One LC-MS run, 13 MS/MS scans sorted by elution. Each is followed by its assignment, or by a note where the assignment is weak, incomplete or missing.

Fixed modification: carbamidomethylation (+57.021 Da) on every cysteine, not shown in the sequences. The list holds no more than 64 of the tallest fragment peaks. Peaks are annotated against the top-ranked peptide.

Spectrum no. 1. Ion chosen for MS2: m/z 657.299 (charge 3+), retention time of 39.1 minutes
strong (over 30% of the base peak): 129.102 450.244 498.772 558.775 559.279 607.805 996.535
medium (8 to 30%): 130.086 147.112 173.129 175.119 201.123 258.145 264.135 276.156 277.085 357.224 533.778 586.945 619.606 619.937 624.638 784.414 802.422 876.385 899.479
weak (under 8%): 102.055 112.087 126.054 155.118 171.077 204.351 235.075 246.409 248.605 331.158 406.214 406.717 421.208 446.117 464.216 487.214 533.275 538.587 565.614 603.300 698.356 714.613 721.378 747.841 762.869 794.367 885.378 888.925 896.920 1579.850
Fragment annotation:
147.112,y1 +K
276.156,y2 +E
802.422,y7
899.479,y8 +P
450.244,y8++
996.535,y9 +P
498.772,y9++
885.378,y15++
619.606,y16+++ +S
201.123,b2 +LS
129.102,y1-H2O
130.086,y1-NH3
258.145,y2-H2O
784.414,y7-H2O
533.275,y10-H3PO4++
698.356,y13-H3PO4++
762.869,y14-H3PO4++
876.385,b8-H3PO4
487.214,b9-H3PO4++
173.129,a2
624.638,parent-H3PO4+++
235.075,internal SM(+15.99)
277.085,internal M(+15.99)E
331.158,internal DSK
102.055,E immonium
619.937,y16+++ isotope
What it could be:
1. LSM(+15.99)EDSKS(+79.97)PPPKATEEK - 85%
2. LSM(+15.99)EDS(+79.97)KSPPPKATEEK - 15%
The site of the modification is ambiguous.

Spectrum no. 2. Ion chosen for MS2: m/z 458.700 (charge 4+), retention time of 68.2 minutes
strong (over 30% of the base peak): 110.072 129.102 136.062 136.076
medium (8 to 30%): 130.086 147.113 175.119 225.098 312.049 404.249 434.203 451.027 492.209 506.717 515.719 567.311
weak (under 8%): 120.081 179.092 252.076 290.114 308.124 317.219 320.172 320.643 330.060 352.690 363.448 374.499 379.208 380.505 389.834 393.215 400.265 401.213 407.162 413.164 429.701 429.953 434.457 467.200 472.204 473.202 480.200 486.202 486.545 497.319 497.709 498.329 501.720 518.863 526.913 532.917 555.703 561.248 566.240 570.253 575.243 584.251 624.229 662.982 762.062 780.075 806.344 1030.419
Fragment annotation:
147.113,y1 +K
317.219,y3 +GL
404.249,y4 +S
567.311,y5 +Y
352.690,y6++ +H
225.098,b2 +HS
320.643,b6++
129.102,y1-H2O
130.086,y1-NH3
472.204,b9-H3PO4++
515.719,b10-H3PO4++
555.703,b10-H2O++
584.251,b11-H3PO4++
624.229,b11-H2O++
434.203,parent-H3PO4++++
290.114,internal YSG-H2O
308.124,internal YSG
110.072,H immonium
120.081,F immonium
136.076,Y immonium
434.457,parent-H3PO4++++ isotope
What it could be:
1. HSGSDRSS(+79.97)FSHYSGLK - 45%
2. HSGSDRS(+79.97)SFSHYSGLK - 40%
3. HSGS(+79.97)DRSSFSHYSGLK - 5%
The site of the modification is ambiguous.

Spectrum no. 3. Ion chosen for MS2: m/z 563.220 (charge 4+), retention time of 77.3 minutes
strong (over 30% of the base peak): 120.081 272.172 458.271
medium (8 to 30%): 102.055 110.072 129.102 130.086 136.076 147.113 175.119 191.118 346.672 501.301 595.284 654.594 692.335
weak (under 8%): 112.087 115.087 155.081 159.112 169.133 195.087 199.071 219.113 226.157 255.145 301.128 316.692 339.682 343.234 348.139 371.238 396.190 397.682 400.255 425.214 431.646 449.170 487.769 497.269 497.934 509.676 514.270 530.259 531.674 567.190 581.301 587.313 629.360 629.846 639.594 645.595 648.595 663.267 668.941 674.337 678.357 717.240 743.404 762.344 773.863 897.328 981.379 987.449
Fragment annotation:
147.113,y1 +K
343.234,y3 +PV
400.255,y4 +G
501.301,y5 +T
629.360,y7 +GA
743.404,y8 +N
219.113,b2 +FA
129.102,y1-H2O
130.086,y1-NH3
191.118,a2
102.055,E immonium
110.072,H immonium
120.081,F immonium
What it could be:
1. FAS(+79.97)DDEHDEHDENGATGPVK - 90%

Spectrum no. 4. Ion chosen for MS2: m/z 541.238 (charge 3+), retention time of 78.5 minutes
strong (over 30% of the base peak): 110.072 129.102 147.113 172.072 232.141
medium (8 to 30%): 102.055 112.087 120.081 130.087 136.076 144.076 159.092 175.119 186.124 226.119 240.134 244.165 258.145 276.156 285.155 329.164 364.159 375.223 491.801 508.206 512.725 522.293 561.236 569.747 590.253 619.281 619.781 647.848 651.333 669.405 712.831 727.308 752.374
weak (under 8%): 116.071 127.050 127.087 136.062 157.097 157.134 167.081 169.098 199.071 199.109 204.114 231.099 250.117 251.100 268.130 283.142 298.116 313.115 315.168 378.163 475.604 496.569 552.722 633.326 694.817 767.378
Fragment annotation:
147.113,y1 +K
276.156,y2 +E
375.223,y3 +V
522.293,y4 +F
651.333,y5 +E
157.097,b2 +VG
130.087,y1-NH3
258.145,y2-H2O
633.326,y5-H2O
712.831,y13-H3PO4++
199.109,b4-NH3++
129.102,a2
315.168,internal GKE
378.163,internal TEF
102.055,E immonium
120.081,F immonium
What it could be:
1. VGKEDS(+79.97)SSTEFVEK - 35%
2. VGKEDSS(+79.97)STEFVEK - 35%
3. VGKEDSSS(+79.97)TEFVEK - 25%
The site of the modification is ambiguous.

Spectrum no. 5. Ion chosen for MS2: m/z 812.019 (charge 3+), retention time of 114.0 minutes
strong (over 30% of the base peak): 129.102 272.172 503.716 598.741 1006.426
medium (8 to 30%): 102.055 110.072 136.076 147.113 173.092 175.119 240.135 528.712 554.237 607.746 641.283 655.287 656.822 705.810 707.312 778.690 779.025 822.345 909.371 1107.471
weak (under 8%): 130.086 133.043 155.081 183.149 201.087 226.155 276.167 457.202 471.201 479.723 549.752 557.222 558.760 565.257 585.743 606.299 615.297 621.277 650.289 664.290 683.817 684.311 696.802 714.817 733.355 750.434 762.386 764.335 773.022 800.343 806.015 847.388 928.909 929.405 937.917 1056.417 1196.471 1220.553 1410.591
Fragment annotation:
175.119,y1 +R
650.289,y5
707.312,y6 +G
822.345,y7 +D
909.371,y8 +S
1006.426,y9 +P
503.716,y9++
1107.471,y10 +T
554.237,y10++
1220.553,y11 +L
471.201,b7++
1056.417,b8 +D
528.712,b8++
557.222,b9++ +G
607.746,b10++ +T
664.290,b11++ +L
714.817,b12++ +T
479.723,b8-H3PO4++
1196.471,b10-H2O
558.760,b10-H3PO4++
598.741,b10-H2O++
615.297,b11-H3PO4++
655.287,b11-H2O++
705.810,b12-H2O++
806.015,parent-H2O+++
102.055,E immonium
133.043,C(cam) immonium
What it could be:
1. KRS(+79.97)SECLDGTLTPSDGQSMER - 55%
2. KRSS(+79.97)ECLDGTLTPSDGQSMER - 45%
The site of the modification is ambiguous.

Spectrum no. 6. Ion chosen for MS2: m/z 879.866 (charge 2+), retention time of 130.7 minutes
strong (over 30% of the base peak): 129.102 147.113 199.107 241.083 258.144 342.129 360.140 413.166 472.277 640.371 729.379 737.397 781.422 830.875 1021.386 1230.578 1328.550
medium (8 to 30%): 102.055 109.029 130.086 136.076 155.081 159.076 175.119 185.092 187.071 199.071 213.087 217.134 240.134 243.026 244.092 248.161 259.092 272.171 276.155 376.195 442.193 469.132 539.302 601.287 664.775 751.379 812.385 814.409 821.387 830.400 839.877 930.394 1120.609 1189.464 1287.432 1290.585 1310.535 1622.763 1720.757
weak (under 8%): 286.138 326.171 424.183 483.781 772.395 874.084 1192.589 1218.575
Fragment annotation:
147.113,y1 +K
276.155,y2 +E
472.277,y4 +PV
640.371,y6 +PA
821.387,y7 +T(+79.97)
1290.585,y12
469.132,b4
1287.432,b12
129.102,y1-H2O
130.086,y1-NH3
258.144,y2-H2O
199.071,b2-H3PO4
1021.386,b10-H3PO4
1189.464,b12-H3PO4
830.875,parent-H3PO4++
240.134,internal APA
326.171,internal PVE
102.055,E immonium
What it could be:
1. S(+79.97)ETAPAETAT(+79.97)PAPVEK - 55%
2. S(+79.97)ETAPAET(+79.97)ATPAPVEK - 20%
3. SET(+79.97)APAETAT(+79.97)PAPVEK - 15%
4. SET(+79.97)APAET(+79.97)ATPAPVEK - 5%
The site of the modification is ambiguous.

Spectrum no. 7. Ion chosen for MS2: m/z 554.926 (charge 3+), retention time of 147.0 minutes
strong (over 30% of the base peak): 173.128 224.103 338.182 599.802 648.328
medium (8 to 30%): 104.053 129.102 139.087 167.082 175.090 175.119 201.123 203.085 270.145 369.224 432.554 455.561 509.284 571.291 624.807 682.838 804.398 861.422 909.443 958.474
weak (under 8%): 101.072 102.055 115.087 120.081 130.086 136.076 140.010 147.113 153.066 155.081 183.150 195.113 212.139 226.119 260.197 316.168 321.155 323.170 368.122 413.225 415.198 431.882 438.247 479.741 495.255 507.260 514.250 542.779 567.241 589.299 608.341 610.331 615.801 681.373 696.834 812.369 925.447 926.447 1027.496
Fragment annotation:
175.119,y1 +R
338.182,y2 +Y
415.198,y6++
507.260,y8++ +AL
542.779,y9++ +A
571.291,y10++ +G
599.802,y11++ +G
648.328,y12++ +P
432.554,y12+++
201.123,b2 +SL
368.122,b3 +S(+79.97)
321.155,y2-NH3
812.369,y6-NH3
925.447,y7-NH3
682.838,y13-H3PO4++
270.145,b3-H3PO4
173.128,a2
155.081,internal PG
136.076,Y immonium
926.447,y7-NH3 isotope
What it could be:
1. SLS(+79.97)PGGAALGYRDYR - 99%

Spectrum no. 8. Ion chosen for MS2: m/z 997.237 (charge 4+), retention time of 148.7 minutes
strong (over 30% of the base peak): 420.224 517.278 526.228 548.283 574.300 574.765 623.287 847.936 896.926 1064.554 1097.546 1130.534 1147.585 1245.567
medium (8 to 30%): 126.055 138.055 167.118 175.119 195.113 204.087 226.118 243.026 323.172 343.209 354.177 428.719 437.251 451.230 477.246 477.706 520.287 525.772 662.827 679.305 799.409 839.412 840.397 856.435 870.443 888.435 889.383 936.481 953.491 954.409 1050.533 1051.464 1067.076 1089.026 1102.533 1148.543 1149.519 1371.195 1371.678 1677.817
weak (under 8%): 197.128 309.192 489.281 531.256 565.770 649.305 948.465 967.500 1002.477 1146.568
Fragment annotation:
175.119,y1 +R
343.209,y3 +PA
954.409,y8
477.706,y8++
1051.464,y9 +P
526.228,y9++
574.765,y10++ +P
1245.567,y11 +P
623.287,y11++
896.926,y16++
649.305,b6
1002.477,b9 +PQQ
1130.534,b10 +Q
565.770,b10++
662.827,b12++ +PP
1677.817,b15 +PQQ
839.412,b15++
1097.546,b20++
1371.195,b25++
856.435,y8-H3PO4
428.719,y8-H3PO4++
953.491,y9-H3PO4
477.246,y9-H3PO4++
1050.533,y10-H3PO4
525.772,y10-H3PO4++
1147.585,y11-H3PO4
574.300,y11-H3PO4++
799.409,y15-H3PO4++
847.936,y16-H3PO4++
1089.026,b20-NH3++
1102.533,a10
167.118,internal PP-CO
195.113,internal PP
226.118,internal PQ
323.172,internal QPP
354.177,internal PQQ
420.224,internal QPPP
451.230,internal QQPP
517.278,internal PPPPQ
548.283,internal PPPQQ
What it could be:
1. GSYNRAPQQQPPPQQPPPPQPPPQQPPPPPSYS(+79.97)PAR - 65%
2. GSYNRAPQQQPPPQQPPPPQPPPQQPPPPPS(+79.97)YSPAR - 25%
The site of the modification is ambiguous.

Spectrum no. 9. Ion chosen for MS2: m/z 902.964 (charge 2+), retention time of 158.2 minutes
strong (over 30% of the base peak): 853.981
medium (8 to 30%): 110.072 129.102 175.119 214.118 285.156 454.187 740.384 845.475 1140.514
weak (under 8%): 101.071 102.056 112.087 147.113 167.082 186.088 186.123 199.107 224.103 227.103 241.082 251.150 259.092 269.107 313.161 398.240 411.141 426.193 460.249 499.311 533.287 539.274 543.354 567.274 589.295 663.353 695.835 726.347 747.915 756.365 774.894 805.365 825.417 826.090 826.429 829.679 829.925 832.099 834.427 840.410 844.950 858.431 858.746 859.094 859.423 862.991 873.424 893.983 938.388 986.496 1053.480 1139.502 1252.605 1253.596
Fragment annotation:
175.119,y1 +R
499.311,y4 +PAR
214.118,b2 +NV
285.156,b3 +A
398.240,b4 +L
695.835,y11-NH3++
186.123,a2
853.981,parent-H3PO4++
101.071,Q immonium
110.072,H immonium
112.087,R-NH3 immonium
What it could be:
1. NVALLSQLYHS(+79.97)PARR - 85%

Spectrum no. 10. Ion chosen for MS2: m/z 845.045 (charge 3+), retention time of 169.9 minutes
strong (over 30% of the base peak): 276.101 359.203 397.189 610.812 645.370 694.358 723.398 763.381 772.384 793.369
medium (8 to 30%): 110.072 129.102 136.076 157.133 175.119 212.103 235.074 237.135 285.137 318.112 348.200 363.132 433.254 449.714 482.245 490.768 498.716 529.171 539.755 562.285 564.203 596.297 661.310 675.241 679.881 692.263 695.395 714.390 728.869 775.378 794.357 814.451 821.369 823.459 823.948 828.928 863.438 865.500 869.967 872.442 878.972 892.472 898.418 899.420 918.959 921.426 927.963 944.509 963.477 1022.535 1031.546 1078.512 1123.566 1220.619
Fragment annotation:
175.119,y1 +R
359.203,y3 +PS
793.369,y6 +PRT(+79.97)
397.189,y6++
963.477,y8 +AV
482.245,y8++
1078.512,y9 +D
539.755,y9++
596.297,y10++ +L
694.358,y12++ +PV
821.369,y14++ +SS(+79.97)
921.426,y16++ +SI
276.101,b3 +AGM(+15.99)
363.132,b4 +S
564.203,b6 +SN
692.263,b7 +Q
695.395,y6-H3PO4
348.200,y6-H3PO4++
865.500,y8-H3PO4
433.254,y8-H3PO4++
490.768,y9-H3PO4++
645.370,y12-H3PO4++
728.869,y13-H3PO4++
772.384,y14-H3PO4++
828.928,y15-H3PO4++
872.442,y16-H3PO4++
212.103,b3-CH4SO
675.241,b7-NH3
235.074,internal M(+15.99)S
What it could be:
1. AGM(+15.99)SSNQSISS(+79.97)PVLDAVPRT(+79.97)PSR - 95%

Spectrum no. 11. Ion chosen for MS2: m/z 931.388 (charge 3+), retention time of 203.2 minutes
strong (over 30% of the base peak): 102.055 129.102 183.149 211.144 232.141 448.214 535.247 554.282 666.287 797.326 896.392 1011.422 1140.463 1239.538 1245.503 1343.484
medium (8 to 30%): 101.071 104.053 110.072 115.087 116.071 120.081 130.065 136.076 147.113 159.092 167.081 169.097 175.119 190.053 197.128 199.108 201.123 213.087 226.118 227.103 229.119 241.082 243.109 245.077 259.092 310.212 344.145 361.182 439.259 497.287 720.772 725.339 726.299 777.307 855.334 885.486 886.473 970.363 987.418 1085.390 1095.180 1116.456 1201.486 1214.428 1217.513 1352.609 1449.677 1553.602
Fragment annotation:
175.119,y1 +R
232.141,y2 +G
361.182,y3 +E
448.214,y4 +S
535.247,y5 +S
666.287,y6 +M
797.326,y7 +M
896.392,y8 +V
1011.422,y9 +D
1140.463,y10 +E
1239.538,y11 +V
1352.609,y12 +I
1449.677,y13 +P
725.339,y13++
726.299,b6
855.334,b7 +E
970.363,b8 +D
1085.390,b9 +D
1214.428,b10 +E
1343.484,b11 +E
720.772,b12++ +P
1553.602,b13 +I
777.307,b13++
497.287,b5-H3PO4
987.418,b9-H3PO4
1116.456,b10-H3PO4
1245.503,b11-H3PO4
183.149,internal PI-CO
199.108,internal EP-CO
201.123,internal VE-CO
211.144,internal PI
227.103,internal EP
229.119,internal VE
241.082,internal EE-H2O
245.077,internal ED
259.092,internal EE
310.212,internal PIV
344.145,internal VED
554.282,internal PIVED
102.055,E immonium
104.053,M immonium
What it could be:
1. RGTS(+79.97)LMEDDEEPIVEDVMMSSEGR - 70%
2. RGT(+79.97)SLMEDDEEPIVEDVMMSSEGR - 30%
The site of the modification is ambiguous.

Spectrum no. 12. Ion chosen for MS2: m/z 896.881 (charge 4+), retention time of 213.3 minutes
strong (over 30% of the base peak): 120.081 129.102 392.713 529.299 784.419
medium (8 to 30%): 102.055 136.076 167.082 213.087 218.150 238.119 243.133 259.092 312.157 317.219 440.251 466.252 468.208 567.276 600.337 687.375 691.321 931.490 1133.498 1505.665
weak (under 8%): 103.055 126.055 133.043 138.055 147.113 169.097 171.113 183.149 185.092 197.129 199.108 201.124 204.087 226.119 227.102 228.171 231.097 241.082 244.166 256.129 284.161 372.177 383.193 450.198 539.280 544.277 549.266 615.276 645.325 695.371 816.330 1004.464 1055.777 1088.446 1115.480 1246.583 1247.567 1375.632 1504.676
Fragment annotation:
218.150,y2 +KA
317.219,y3 +V
529.299,y5 +PD
600.337,y6 +A
687.375,y7 +S
784.419,y8 +P
392.713,y8++
931.490,y9 +F
466.252,y9++
171.113,b2 +IG
544.277,b5 +FPE
645.325,b6 +T
1004.464,b9 +TEE
1133.498,b10 +E
1246.583,b11 +L
1375.632,b12 +E
1504.676,b13 +E
201.124,y2-NH3
1115.480,b10-H2O
167.082,internal PS-H2O
169.097,internal AP
185.092,internal PS
199.108,internal PE-CO
213.087,internal PD
227.102,internal PE
228.171,internal VK
231.097,internal ET
238.119,internal PSA-H2O
241.082,internal EE-H2O
243.133,internal EL
256.129,internal PSA
259.092,internal EE
312.157,internal PDV
372.177,internal EEL
383.193,internal APDV
440.251,internal PDVK
468.208,internal PSAPD
567.276,internal PSAPDV
102.055,E immonium
120.081,F immonium
133.043,C(cam) immonium
What it could be:
1. IGFPETTEEELEEIAS(+79.97)ENS(+79.97)DCIFPSAPDVKA - 99%

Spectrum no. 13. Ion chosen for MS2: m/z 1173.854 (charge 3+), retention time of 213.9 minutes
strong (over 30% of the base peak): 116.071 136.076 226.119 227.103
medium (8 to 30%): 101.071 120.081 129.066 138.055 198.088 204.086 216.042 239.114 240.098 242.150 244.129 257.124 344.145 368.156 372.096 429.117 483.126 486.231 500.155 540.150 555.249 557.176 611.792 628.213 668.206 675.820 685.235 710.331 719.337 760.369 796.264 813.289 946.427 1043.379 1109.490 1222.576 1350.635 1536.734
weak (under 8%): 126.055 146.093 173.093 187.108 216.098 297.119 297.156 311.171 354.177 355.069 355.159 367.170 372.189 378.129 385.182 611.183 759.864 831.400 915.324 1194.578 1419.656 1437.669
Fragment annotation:
116.071,y1 +P
244.129,y2 +Q
372.189,y3 +Q
486.231,b4
831.400,b7 +PTF
946.427,b8 +D
1109.490,b9 +Y
555.249,b9++
1222.576,b10 +L
611.792,b10++
1350.635,b11 +Q
675.820,b11++
1437.669,b12 +S
719.337,b12++
1536.734,b13 +V
226.119,y2-H2O
227.103,y2-NH3
354.177,y3-H2O
355.159,y3-NH3
1419.656,b12-H2O
710.331,b12-H2O++
759.864,b13-H2O++
173.093,a2
1194.578,a10
187.108,internal SV
198.088,internal QS-H2O
216.098,internal QS
242.150,internal LQ
257.124,internal QQ
344.145,internal LDD
378.129,internal DDF
385.182,internal QQQ
101.071,Q immonium
120.081,F immonium
136.076,Y immonium
760.369,b13-H2O++ isotope
What it could be:
1. AEERPTFDYLQSVLDDFYTAT(+79.97)EGQYQQQP - 30%
2. AEERPTFDYLQSVLDDFYT(+79.97)ATEGQYQQQP - 30%
3. AEERPTFDYLQSVLDDFY(+79.97)TATEGQYQQQP - 10%
4. AEERPTFDYLQSVLDDFYTATEGQY(+79.97)QQQP - 10%
The site of the modification is ambiguous.

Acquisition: Source organism: Homo sapiens. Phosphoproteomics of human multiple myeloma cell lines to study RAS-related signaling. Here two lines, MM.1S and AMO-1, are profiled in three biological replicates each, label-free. Sample details: health: multiple myeloma; strain: MM.1S; extract: phosphopeptide enrichment (Fe3+-IMAC). The peptides come from proteins digested with trypsin. The mass spectrometer used was Q Exactive Plus, with HCD as the fragmentation method.